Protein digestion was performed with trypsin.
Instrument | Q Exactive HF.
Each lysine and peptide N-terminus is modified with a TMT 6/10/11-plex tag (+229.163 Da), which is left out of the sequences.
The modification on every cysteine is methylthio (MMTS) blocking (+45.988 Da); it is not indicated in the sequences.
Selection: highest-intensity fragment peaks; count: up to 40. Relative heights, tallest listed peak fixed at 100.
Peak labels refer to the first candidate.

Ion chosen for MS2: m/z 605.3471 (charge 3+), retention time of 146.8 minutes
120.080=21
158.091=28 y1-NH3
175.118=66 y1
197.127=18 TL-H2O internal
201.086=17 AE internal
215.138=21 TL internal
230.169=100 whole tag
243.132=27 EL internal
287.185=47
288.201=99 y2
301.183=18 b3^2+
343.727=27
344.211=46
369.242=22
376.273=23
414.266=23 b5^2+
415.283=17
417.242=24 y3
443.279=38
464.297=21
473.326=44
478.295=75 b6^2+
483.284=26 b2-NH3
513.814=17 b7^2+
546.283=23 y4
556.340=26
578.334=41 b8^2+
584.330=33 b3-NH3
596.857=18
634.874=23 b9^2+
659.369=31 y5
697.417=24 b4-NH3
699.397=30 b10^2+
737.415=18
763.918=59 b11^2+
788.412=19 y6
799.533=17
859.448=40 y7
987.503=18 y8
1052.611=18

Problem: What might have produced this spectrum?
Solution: RNTLLQAELEELR - 99%